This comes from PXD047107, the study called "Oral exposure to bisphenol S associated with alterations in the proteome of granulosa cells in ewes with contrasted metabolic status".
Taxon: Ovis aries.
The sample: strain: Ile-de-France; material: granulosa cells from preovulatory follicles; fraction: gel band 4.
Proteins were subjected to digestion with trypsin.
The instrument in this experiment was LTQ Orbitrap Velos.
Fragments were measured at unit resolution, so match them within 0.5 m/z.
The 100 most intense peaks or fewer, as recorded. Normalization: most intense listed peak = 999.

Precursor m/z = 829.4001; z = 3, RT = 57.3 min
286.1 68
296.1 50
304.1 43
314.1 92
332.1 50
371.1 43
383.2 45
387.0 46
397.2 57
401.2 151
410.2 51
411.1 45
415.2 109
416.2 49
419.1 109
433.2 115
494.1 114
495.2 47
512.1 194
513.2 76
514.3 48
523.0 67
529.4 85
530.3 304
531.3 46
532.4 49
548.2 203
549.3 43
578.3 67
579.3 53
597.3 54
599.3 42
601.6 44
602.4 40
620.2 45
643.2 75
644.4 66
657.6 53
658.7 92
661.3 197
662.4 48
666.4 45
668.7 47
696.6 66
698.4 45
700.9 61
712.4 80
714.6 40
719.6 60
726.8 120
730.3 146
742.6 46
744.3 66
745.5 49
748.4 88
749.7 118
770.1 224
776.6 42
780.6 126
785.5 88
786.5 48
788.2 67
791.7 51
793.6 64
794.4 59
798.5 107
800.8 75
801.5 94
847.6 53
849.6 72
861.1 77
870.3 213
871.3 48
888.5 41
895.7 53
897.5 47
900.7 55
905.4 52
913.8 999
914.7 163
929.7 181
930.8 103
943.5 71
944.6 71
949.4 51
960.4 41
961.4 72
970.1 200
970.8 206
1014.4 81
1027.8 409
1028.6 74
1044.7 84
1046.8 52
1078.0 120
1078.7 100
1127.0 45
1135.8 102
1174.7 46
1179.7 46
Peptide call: (ac)-SSDTDISLSSYDEDQGSKLIRK, 99%
Mods: acetylation on the N-terminus; Error: -1.4 ppm; Intensity explained: 46%; Bond coverage: 12 of 21; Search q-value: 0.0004
Explained peaks: b3-H2O at 314.1, b3 at 332.1, b4-H2O at 415.2, b4 at 433.2, y4 at 529.4, b5-H2O at 530.3, b5-H2O M+1 at 531.3, b5 at 548.2, b5 M+1 at 549.3, b6 at 661.3, b6 M+1 at 662.4, y12++ at 726.8, b7-H2O at 730.3, b7 at 748.4, y13++ at 770.1, y7 at 801.5, y15++ at 870.3, y16++ at 913.8, y8 at 929.7, y8 M+1 at 930.8, y17++ at 970.1, y18++ at 1027.8, y9 at 1044.7, y19++ at 1078.0, y20++ at 1135.8